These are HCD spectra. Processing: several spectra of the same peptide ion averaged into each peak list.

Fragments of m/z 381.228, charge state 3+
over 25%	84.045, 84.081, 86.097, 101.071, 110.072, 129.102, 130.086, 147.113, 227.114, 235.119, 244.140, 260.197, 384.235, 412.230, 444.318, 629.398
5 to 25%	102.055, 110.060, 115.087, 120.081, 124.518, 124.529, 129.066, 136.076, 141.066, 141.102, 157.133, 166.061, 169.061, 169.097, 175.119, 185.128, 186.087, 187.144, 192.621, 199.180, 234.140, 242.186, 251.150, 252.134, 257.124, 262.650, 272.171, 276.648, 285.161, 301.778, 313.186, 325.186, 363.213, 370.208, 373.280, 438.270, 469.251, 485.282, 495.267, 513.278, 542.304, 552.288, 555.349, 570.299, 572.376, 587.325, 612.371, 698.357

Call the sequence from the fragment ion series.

The precursor, m/z 381.228 with charge state 3+, has neutral mass 1140.662 Da.

y ladder from the C-terminus, baseline water + proton = 19.018:
y1 147.113: +128.095 = K
y2 260.197: +113.084 = L/I
y3 373.280: +113.083 = L/I
y4 444.318: +71.038 = A
y5 572.376: +128.058 = Q
y6 629.398: +57.022 = G
MH+ - last y ion: 512.27 = a stretch of undetermined residues

Stepping through the b ions from the N-terminus, beginning from a proton (1.007):
b2 244.140: +243.133 = a mass that would fit D + K, or R + S
b4 412.230: +168.090 = a mass that would fit A + P
b5 513.278: +101.048 = T
b6 570.299: +57.021 = G
b7 698.357: +128.058 = Q

Reading, N- to C-terminus: <243.133><168.090>TGQALLK (unresolved stretches are given as masses). L = Leu or Ile.

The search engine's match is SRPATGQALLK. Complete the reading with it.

Gap 243.133 -> SR (243.133)
Gap 168.090 -> PA (168.090)
Calculated mass 1140.662 Da; observed 1140.662 Da.

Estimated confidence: 0.99
Fragment assignments: 147.113 -> y1, 260.197 -> y2, 373.280 -> y3, 187.144 -> y3^2, 444.318 -> y4, 572.376 -> y5, 629.398 -> y6, 244.140 -> b2, 412.230 -> b4, 513.278 -> b5, 570.299 -> b6, 698.357 -> b7, 129.102 -> y1-18, 130.086 -> y1-17, 242.186 -> y2-18, 555.349 -> y5-17, 612.371 -> y6-17, 227.114 -> b2-17, 495.267 -> b5-18, 552.288 -> b6-18, 276.648 -> b6-18^2, 384.235 -> a4, 485.282 -> a5, 542.304 -> a6, 141.102 -> int(PA-28), 157.133 -> int(AL-28), 169.097 -> int(PA), 185.128 -> int(AL), 186.087 -> int(GQ), 257.124 -> int(GQA), 313.186 -> int(QAL), 370.208 -> int(GQAL), 84.045 -> imm(Q-17), 84.081 -> imm(K-17), 86.097 -> imm(L/I), 101.071 -> imm(Q)